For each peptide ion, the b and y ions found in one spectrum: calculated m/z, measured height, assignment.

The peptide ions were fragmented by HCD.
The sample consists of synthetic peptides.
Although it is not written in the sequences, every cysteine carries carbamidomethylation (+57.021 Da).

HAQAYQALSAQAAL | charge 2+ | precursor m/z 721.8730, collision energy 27
132.102 6 y1
203.139 11 y2
209.103 4 b2
274.176 6 y3
337.162 3 b3
385.683 21 b7++
402.235 6 y4
408.199 5 b4
442.225 31 b8++
473.272 2 y5
485.741 29 b9++
521.259 9 b10++
560.304 3 y6
571.262 8 b5
585.289 14 b11++
620.807 100 b12++
656.326 4 b13++
699.321 16 b6
770.358 31 b7
883.442 48 b8
970.474 17 b9
1041.511 15 b10
1169.570 11 b11
1240.607 7 b12
1311.644 2 b13

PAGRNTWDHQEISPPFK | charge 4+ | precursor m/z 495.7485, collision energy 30
147.113 22 y1
169.097 5 b2
244.647 3 y4++
294.181 5 y2
388.516 14 b10+++
391.234 6 y3
431.530 19 b11+++
449.712 7 b8++
488.287 23 y4
496.263 100 b5
498.236 15 b13+++
518.241 14 b9++
530.587 10 b14+++
541.785 6 y9++
575.319 20 y5
582.271 9 b10++
604.632 12 y15+++
628.311 30 y16+++
646.792 15 b11++
688.403 9 y6
746.850 9 b13++
817.445 7 y7
898.417 10 b8

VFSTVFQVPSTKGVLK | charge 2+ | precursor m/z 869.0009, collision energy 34
147.113 33 y1
247.144 39 b2
260.197 10 y2
334.176 8 b3
416.287 16 y4
435.224 15 b4
534.292 7 b5
544.382 9 y5
602.358 3 y11++
645.429 5 y6
702.417 2 y13++
732.461 4 y7
809.419 4 b7
829.514 100 y8
928.583 28 y9
1056.641 11 y10
1203.710 35 y11
1302.778 4 y12
1490.858 4 y14

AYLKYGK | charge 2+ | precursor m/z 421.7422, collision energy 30
147.113 8 y1
204.134 16 y2
235.108 31 b2
304.692 7 y5++
348.192 2 b3
367.198 66 y3
386.224 28 y6++
495.293 42 y4
608.377 100 y5
639.350 2 b5
696.372 1 b6
771.440 18 y6

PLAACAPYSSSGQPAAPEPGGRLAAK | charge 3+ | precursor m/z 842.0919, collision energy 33
147.113 3 y1
211.144 23 b2
218.150 2 y2
282.181 27 b3
289.187 1 y3
353.218 14 b4
385.238 20 y8++
402.271 2 y4
449.759 1 y9++
498.285 17 y10++
513.249 13 b5
533.804 9 y11++
584.286 34 b6
615.394 2 y6
617.849 18 y13++
672.415 4 y7
681.339 4 b7
769.468 67 y8
840.937 3 y18++
844.402 11 b8
898.510 6 y9
922.469 1 y19++
931.434 7 b9
970.995 14 y20++
995.563 100 y10
1006.513 4 y21++
1018.466 5 b10
1066.600 21 y11
1086.529 3 y22++
1105.498 2 b11
1122.047 2 y23++
1137.637 9 y12
1157.566 3 y24++
1162.520 2 b12
1214.108 1 y25++
1234.690 47 y13
1290.578 10 b13
1362.749 1 y14
1419.770 3 y15
1506.802 2 y16
1593.834 1 y17
1680.866 1 y18

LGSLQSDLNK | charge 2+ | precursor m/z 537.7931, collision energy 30
147.113 76 y1
171.113 59 b2
258.145 52 b3
261.156 26 y2
352.682 12 y6++
371.229 10 b4
374.240 21 y3
409.224 15 y7++
452.740 7 y8++
489.267 18 y4
499.287 9 b5
576.299 94 y5
704.357 100 y6
817.441 37 y7
904.473 47 y8
961.495 88 y9

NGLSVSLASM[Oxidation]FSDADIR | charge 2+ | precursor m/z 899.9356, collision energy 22
172.072 11 b2
175.119 17 y1
285.156 50 b3
288.203 29 y2
372.188 22 b4
403.230 20 y3
471.256 10 b5
474.267 17 y4
558.288 10 b6
589.294 19 y5
621.295 2 y11++
664.811 5 y12++
671.372 11 b7
676.326 28 y6
742.409 25 b8
757.861 19 y14++
814.403 9 y15++
823.394 41 y7
829.441 5 b9
842.914 4 y16++
970.430 25 y8
976.477 11 b10
1057.462 99 y9
1123.545 8 b11
1128.499 96 y10
1210.577 7 b12
1241.583 34 y11
1325.604 7 b13
1328.615 100 y12
1396.641 6 b14
1427.683 19 y13
1511.668 12 b15
1514.716 40 y14
1624.752 7 b16

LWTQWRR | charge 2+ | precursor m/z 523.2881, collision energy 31
175.119 100 y1
300.171 63 b2
323.183 6 y4++
331.220 6 y2
373.706 31 y5++
401.218 8 b3
466.746 71 y6++
517.299 13 y3
529.277 3 b4
645.358 10 y4
715.356 4 b5
746.406 47 y5
871.457 41 b6
932.485 6 y6

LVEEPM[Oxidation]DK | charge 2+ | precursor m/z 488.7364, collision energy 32
147.113 16 y1
213.160 47 b2
253.618 5 y4++
342.202 5 b3
409.175 3 y3
506.228 89 y4
635.271 17 y5
764.313 100 y6
863.382 20 y7

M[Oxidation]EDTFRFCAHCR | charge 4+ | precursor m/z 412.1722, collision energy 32
175.119 60 y1
236.608 38 y3++
272.126 14 y4++
335.150 100 y2
336.153 35 y7+++
352.142 12 y5++
385.176 33 y8+++
418.859 58 y9+++
425.676 20 y6++
457.201 26 y10+++
472.203 81 b7++
472.209 81 y3
503.727 27 y7++
543.246 44 y4
577.261 87 y8++
627.785 44 y9++
685.298 11 y10++
703.276 16 y5
850.345 13 y6

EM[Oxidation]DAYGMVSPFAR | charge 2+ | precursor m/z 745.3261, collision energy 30
175.119 7 y1
246.156 1 y2
277.085 6 b2
392.112 7 b3
463.149 8 b4
490.277 19 y4
577.309 40 y5
676.378 29 y6
807.418 14 y7
864.440 100 y8
1027.503 57 y9
1098.540 15 y10
1213.567 25 y11

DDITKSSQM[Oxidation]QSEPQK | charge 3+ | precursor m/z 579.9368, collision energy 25
147.113 7 y1
231.061 26 b2
344.145 13 b3
372.224 17 y3
432.200 11 y7++
445.193 6 b4
501.267 5 y4
511.727 5 b9++
588.299 20 y5
647.309 19 y11++
697.833 100 y12++
716.357 15 y6
754.375 54 y13++
863.393 5 y7
875.411 6 b8